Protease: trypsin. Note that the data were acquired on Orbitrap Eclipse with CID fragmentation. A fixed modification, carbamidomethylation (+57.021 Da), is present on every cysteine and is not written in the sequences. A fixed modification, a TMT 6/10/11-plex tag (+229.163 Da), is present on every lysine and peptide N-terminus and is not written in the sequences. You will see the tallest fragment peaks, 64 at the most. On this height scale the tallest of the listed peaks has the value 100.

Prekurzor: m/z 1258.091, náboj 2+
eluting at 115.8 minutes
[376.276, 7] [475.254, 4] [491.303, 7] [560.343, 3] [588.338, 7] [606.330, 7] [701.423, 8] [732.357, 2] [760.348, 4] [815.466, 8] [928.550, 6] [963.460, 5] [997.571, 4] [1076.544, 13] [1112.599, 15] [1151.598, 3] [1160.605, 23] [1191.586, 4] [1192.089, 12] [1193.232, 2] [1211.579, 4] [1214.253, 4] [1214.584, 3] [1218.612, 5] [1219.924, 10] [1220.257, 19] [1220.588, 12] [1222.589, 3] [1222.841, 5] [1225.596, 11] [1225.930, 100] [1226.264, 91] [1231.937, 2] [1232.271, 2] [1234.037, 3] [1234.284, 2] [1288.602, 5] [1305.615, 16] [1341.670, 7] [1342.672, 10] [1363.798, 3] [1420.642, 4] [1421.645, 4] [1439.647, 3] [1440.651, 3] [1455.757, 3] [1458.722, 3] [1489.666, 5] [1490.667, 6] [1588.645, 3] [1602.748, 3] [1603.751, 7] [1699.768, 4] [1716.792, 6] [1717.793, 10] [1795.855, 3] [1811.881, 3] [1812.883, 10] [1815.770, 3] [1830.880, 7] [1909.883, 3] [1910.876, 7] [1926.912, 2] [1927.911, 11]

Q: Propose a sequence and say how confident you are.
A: MNIINLS(ph)DNDINQDDDK (99%)

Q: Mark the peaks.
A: 376.276 [y1]; 491.303 [y2]; 606.330 [y3]; 963.460 [y6]; 1076.544 [y7]; 1305.615 [y9]; 1420.642 [y10]; 475.254 [b2]; 588.338 [b3]; 701.423 [b4]; 815.466 [b5]; 928.550 [b6]; 1439.647 [b10]; 1489.666 [y11-H3PO4]; 1602.748 [y12-H3PO4]; 1716.792 [y13-H3PO4]; 997.571 [b7-H3PO4]; 1112.599 [b8-H3PO4]; 1341.670 [b10-H3PO4]; 1421.645 [b10-H2O]; 1811.881 [b14-H3PO4]; 1926.912 [b15-H3PO4]; 560.343 [a3]; 1342.672 [b10-H3PO4 13C]; 1440.651 [b10 13C]; 1490.667 [y11-H3PO4 13C]; 1717.793 [y13-H3PO4 13C]

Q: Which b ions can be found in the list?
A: b2, b3, b4, b5, b6 and b10.

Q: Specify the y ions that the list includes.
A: y1, y2, y3, y6, y7, y9 and y10.

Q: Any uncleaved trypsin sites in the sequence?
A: Zero.

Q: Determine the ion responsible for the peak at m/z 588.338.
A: The ion at m/z 588.338 is b3, corresponding to the first 3 residues (MNI), charge 1+.